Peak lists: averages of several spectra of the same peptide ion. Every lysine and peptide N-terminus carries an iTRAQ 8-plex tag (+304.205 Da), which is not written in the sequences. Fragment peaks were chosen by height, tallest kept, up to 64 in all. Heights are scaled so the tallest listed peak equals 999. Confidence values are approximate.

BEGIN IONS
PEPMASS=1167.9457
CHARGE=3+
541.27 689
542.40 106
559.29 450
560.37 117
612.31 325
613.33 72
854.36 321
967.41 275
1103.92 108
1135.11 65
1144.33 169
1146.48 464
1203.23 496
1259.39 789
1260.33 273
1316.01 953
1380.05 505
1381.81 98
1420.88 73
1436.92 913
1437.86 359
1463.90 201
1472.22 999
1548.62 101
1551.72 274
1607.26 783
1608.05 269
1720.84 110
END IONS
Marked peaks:
ion	m/z
y5	559.29
b14	1720.84
b19++	1146.48
b21++	1259.39
b22++	1316.01
b23++	1380.05
b24++	1436.92
b25++	1472.22
b27++	1551.72
y5-H2O	541.27
y6-H2O	612.31
y9-H2O	967.41
b12 or y29++	1548.62
y5-H2O isotope	542.40
y5 isotope	560.37
Match: TLTESLNNGNEATAQEALELLIELAGTEPR (confidence 60%)

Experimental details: The sample under study is from Arabidopsis thaliana. Peptides were fragmented with CID. Expect fragment mass errors of up to 0.5 m/z.